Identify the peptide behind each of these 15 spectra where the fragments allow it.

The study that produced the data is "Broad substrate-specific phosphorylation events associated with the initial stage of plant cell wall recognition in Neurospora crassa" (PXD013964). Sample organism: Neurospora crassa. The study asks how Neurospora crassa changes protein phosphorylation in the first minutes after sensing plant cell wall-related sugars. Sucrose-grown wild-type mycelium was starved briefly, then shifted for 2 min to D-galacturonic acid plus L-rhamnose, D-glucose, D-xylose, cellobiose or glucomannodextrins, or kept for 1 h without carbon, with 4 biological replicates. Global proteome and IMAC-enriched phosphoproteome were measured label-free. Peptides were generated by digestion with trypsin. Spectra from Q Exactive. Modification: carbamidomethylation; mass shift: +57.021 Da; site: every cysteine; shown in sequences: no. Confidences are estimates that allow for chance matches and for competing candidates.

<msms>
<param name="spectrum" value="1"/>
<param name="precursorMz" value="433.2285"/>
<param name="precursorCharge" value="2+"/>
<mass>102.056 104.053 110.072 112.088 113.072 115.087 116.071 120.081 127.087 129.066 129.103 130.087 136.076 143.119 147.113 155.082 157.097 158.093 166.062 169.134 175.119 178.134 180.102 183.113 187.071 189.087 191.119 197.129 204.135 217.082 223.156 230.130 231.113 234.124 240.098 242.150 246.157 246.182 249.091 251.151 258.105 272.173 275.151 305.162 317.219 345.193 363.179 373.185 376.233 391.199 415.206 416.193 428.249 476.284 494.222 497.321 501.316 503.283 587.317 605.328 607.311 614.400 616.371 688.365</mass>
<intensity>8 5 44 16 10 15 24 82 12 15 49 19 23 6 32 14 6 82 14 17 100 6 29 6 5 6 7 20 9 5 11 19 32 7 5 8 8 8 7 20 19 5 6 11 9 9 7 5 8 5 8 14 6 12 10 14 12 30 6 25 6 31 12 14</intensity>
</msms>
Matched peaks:
129.103: y_1-18
147.113: y_1
503.283: y_5
130.087: y_1-17
616.371: y_6
317.219: y_3
246.182: y_2
102.056: imm. E
249.091: b_2
428.249: y_4-18
104.053: imm. M
Suggested sequence: M[+15.9949]TIGEAVK isolated at M+1
Confidence: fair

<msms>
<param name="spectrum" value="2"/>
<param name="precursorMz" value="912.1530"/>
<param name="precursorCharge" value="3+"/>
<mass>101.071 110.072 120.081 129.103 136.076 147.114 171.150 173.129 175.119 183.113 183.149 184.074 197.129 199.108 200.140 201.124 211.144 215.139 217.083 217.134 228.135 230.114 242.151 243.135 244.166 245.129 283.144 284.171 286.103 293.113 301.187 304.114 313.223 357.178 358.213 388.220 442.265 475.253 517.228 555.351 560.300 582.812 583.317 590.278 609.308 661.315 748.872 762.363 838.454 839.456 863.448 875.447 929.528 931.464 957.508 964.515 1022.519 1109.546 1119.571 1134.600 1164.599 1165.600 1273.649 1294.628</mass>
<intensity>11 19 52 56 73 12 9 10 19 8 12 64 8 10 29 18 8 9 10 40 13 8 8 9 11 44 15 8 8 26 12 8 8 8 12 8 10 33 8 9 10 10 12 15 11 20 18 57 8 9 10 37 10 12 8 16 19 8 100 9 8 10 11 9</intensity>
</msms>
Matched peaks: none
Suggested sequence: none found

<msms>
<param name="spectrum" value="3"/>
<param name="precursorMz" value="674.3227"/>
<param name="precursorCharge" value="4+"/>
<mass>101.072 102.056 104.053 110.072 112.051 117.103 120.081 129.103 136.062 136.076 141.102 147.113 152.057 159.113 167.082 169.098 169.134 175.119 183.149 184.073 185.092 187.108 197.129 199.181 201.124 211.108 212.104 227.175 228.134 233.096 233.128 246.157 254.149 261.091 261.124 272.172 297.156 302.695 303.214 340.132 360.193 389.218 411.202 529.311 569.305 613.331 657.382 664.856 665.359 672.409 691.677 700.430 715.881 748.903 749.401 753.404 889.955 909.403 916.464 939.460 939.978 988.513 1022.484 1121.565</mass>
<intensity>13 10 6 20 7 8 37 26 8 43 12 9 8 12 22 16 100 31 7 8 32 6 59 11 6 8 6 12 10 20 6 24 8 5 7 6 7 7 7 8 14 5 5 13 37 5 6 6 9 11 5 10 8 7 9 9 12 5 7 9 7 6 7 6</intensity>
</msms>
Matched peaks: none
Suggested sequence: unknown

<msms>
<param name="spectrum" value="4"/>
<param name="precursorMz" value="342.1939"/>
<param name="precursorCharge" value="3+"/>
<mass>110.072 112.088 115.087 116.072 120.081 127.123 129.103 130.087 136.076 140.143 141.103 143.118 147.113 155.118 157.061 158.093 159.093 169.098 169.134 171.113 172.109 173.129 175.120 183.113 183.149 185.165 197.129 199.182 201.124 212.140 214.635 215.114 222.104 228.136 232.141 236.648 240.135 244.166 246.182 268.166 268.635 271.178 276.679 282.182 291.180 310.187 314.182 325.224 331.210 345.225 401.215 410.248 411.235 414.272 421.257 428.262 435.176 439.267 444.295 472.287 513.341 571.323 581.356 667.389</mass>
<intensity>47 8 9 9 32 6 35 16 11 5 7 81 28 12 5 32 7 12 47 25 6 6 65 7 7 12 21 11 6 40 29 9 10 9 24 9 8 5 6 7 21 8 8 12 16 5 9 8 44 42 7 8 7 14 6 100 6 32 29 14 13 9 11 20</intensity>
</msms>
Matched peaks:
175.120: y_1
110.072: imm. H
345.225: y_3
158.093: y_1-17
444.295: y_4
291.180: y_5^2
581.356: y_5
112.088: imm. R-17
240.135: b_2-18
271.178: y_2-17
159.093: imm. W
Suggested sequence: KEWHVGIR
Confidence: good

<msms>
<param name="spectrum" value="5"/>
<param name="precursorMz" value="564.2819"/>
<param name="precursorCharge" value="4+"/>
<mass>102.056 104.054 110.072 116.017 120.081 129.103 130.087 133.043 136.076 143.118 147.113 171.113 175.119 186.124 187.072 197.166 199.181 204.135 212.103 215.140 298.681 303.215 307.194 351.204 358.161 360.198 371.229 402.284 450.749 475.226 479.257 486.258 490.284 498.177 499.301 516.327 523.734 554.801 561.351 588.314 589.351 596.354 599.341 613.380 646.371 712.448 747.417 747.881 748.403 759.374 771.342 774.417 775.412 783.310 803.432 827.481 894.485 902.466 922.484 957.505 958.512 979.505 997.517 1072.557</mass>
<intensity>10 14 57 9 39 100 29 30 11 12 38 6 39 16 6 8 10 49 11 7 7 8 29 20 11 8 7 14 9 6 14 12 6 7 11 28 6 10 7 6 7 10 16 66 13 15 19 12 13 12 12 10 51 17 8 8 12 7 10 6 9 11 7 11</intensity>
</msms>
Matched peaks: none
Suggested sequence: not identified

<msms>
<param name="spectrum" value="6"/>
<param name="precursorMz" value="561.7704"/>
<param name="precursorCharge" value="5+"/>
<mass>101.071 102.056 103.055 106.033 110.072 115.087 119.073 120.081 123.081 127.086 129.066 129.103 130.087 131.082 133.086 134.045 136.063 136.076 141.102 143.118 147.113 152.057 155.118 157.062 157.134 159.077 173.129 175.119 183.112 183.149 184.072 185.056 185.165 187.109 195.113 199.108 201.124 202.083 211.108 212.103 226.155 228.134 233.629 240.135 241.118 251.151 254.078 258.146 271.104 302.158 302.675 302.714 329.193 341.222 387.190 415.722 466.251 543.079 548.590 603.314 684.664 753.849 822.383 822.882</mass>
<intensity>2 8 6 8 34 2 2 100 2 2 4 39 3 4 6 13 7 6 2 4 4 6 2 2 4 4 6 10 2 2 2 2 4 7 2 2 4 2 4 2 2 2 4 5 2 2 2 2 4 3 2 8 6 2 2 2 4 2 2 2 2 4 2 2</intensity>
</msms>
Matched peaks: none
Suggested sequence: no confident match

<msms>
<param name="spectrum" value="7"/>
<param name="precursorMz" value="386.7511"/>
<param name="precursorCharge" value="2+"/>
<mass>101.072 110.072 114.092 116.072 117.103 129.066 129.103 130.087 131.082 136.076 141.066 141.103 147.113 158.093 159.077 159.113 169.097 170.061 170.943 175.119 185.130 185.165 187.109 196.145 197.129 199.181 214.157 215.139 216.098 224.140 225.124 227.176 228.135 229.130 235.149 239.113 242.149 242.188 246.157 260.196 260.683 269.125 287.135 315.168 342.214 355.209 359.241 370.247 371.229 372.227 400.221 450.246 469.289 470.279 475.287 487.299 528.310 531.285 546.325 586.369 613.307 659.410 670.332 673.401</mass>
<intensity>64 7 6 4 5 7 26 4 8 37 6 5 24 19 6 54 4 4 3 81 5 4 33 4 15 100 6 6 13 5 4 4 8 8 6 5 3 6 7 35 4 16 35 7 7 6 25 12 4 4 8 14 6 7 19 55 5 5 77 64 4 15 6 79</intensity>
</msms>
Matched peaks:
199.181: a_2
546.325: y_5
101.072: imm. Q
287.135: internal-ASQ
260.196: y_2
129.103: y_1-18
147.113: y_1
475.287: y_4
269.125: internal-ASQ-18
659.410: y_6
370.247: y_3-18
400.221: internal-IASQ
242.188: y_2-18
528.310: y_5-18
371.229: y_3-17
227.176: b_2
130.087: y_1-17
Suggested sequence: LIASQLK
Confidence: good

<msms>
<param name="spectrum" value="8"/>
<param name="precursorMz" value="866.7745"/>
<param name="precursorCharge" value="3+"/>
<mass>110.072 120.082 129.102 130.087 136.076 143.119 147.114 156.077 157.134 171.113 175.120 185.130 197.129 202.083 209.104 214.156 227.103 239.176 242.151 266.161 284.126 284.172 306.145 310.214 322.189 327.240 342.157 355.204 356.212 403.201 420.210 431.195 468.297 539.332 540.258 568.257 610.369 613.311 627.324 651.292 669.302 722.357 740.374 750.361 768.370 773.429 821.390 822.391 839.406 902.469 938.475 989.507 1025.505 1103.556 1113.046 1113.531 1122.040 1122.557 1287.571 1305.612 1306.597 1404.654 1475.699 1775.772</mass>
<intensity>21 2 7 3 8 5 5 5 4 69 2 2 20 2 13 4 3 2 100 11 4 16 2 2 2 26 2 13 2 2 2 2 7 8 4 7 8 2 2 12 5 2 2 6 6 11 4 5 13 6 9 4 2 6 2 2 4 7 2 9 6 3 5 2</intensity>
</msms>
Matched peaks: none
Suggested sequence: no reliable match

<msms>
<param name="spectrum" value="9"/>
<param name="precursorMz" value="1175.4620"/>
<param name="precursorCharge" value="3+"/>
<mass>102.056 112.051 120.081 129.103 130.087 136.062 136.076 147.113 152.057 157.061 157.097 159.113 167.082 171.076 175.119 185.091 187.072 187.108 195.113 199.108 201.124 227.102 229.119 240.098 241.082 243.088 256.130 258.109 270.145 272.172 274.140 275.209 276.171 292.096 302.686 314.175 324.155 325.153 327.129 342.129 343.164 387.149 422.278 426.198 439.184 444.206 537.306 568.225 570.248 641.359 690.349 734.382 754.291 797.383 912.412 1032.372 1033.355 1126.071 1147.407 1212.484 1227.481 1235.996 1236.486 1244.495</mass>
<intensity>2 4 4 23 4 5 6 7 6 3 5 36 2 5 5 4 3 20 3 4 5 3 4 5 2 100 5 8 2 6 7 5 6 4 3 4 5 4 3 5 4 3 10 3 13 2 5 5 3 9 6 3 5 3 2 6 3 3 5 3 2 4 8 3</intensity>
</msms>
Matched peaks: none
Suggested sequence: none found

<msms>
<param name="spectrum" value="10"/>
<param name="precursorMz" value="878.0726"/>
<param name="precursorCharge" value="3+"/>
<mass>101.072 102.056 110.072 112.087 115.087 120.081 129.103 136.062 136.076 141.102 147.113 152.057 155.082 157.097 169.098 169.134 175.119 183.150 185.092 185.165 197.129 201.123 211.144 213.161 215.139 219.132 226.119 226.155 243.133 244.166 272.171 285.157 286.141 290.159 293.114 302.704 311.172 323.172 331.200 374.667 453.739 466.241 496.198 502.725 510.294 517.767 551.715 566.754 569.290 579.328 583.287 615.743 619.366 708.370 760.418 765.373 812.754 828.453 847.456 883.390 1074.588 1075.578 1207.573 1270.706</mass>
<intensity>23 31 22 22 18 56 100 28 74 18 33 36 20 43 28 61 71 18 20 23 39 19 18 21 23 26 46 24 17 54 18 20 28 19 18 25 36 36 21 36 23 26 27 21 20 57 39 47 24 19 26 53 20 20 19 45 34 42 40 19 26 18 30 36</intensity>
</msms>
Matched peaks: none
Suggested sequence: none found

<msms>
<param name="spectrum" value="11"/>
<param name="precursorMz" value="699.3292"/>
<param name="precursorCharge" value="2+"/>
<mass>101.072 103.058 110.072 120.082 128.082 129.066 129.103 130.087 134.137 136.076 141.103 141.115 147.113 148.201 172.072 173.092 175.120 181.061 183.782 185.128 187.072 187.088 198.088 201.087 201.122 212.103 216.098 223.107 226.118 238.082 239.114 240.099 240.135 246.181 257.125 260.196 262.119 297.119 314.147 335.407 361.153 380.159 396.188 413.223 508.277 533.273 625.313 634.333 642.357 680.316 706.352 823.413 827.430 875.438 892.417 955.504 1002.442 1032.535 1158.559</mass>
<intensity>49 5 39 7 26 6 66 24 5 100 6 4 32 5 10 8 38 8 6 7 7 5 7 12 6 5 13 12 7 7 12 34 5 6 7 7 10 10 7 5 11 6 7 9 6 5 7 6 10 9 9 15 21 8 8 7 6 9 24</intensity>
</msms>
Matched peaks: none
Suggested sequence: none found

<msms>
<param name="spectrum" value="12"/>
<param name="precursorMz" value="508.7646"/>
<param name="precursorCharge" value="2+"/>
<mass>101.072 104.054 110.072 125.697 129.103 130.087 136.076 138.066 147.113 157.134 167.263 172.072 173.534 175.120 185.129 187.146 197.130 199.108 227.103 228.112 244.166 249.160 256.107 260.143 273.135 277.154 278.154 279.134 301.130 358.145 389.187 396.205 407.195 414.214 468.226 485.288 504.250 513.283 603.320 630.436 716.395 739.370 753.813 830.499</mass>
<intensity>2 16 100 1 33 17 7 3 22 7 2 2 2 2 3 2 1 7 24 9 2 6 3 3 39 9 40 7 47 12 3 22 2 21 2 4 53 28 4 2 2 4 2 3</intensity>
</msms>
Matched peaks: none
Suggested sequence: unassigned

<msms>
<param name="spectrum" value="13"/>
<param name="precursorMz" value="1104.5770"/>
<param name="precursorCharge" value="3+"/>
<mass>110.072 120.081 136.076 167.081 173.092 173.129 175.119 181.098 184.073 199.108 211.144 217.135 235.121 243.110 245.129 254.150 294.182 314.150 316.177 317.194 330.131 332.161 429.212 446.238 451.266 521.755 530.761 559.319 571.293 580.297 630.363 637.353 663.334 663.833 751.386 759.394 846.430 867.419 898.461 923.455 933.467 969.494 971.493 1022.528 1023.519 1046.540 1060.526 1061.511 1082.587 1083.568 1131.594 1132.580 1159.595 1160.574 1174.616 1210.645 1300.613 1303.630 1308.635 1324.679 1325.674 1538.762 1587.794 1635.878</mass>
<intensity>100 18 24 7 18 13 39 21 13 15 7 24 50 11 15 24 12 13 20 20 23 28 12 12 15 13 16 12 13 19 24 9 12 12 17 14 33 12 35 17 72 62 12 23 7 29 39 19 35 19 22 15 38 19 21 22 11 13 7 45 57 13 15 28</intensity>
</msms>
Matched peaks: none
Suggested sequence: no peptide assigned

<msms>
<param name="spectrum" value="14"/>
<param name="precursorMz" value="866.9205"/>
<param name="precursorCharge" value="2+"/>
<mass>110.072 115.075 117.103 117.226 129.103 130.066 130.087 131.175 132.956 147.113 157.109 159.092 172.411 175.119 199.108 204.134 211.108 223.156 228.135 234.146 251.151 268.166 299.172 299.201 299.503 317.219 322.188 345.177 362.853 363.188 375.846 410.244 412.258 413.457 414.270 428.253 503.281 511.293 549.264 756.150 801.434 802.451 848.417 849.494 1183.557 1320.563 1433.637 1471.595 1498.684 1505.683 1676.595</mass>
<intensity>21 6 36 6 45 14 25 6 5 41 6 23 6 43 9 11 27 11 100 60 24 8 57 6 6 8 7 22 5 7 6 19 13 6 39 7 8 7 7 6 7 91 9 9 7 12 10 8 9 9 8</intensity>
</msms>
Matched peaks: none
Suggested sequence: not identified

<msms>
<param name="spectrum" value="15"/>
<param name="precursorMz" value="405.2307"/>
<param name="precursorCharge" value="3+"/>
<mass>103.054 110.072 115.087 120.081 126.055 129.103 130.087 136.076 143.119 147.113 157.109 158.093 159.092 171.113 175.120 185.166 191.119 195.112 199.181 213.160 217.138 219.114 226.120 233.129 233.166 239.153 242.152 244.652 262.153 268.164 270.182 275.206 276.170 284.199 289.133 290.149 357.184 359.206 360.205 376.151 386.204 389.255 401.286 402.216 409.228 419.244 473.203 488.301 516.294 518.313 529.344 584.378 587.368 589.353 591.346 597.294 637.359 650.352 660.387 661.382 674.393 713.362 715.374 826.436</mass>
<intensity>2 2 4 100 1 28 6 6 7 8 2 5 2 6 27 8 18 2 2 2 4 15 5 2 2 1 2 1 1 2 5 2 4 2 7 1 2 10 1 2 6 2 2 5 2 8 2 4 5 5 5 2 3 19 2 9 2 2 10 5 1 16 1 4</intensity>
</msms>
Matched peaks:
175.120: y_1
191.119: b_3-17^2
713.362: b_6
158.093: y_1-17
242.152: b_2
157.109: y_1-18
357.184: b_6^2
Suggested sequence: LQREGEIRGR
Confidence: tentative